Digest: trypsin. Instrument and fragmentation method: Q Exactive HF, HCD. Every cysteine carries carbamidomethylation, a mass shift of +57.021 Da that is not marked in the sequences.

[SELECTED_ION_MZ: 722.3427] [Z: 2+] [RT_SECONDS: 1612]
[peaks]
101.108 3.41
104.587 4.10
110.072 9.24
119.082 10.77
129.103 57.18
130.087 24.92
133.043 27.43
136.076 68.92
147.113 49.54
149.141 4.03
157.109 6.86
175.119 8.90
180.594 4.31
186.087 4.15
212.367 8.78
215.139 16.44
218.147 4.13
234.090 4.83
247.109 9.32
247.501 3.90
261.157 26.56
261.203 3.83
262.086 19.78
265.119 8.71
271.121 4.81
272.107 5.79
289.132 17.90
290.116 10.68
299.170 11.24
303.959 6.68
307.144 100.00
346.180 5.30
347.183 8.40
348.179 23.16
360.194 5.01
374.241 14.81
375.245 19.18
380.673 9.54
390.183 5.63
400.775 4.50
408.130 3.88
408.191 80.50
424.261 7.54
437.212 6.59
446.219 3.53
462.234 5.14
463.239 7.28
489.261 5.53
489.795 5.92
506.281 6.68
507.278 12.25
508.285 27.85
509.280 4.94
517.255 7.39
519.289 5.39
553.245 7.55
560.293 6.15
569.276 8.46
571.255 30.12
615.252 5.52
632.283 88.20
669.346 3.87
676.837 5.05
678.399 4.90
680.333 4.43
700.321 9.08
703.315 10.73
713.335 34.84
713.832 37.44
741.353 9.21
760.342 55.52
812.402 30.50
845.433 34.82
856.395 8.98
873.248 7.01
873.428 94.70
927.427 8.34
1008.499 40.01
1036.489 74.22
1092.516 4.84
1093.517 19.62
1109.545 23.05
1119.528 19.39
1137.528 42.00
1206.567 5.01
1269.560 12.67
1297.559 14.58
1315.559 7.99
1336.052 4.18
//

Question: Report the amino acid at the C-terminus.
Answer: It is lysine (K).

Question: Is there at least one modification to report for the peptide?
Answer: No, nothing to report.

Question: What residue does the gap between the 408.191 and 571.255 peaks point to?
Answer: The residue mass of tyrosine (Y) is 163.063, which matches the gap of 163.064.

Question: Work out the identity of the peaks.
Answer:
- 147.113: y1 +K
- 307.144: y2 +C
- 408.191: y3 +T
- 571.255: y4 +Y
- 741.353: y6 +GL
- 812.402: y7 +A
- 927.427: y8 +D
- 446.219: b4
- 517.255: b5 +A
- 632.283: b6 +D
- 703.315: b7 +A
- 760.342: b8 +G
- 380.673: b8++
- 873.428: b9 +L
- 437.212: b9++
- 1036.489: b10 +Y
- 1137.528: b11 +T
- 569.276: b11++
- 1297.559: b12 +C
- 129.103: y1-H2O
- 130.087: y1-NH3
- 289.132: y2-H2O
- 290.116: y2-NH3
- 390.183: y3-H2O
- 553.245: y4-H2O
- 1269.560: y12-H2O
- 615.252: b6-NH3
- 856.395: b9-NH3
- 1119.528: b11-H2O
- 489.261: a5
- 845.433: a9
- 1008.499: a10
- 1109.545: a11
- 713.335: precursor-H2O++
- 713.832: precursor-NH3++
- 234.090: int(TC-CO)
- 247.109: int(YT-H2O)
- 262.086: int(TC)
- 265.119: int(YT)
- 101.108: imm(K)
- 133.043: imm(C(cam))
- 136.076: imm(Y)

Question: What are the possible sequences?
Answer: RASMADAGLYTCK (99%)

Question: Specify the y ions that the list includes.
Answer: y1, y2, y3, y4, y6, y7 and y8.

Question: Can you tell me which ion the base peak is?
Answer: The ion at m/z 307.144 is y2, corresponding to the last 2 residues (CK), charge 1+.

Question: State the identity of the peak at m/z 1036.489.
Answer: m/z 1036.489 = b10; the first 10 residues (RASMADAGLY), charge 1+.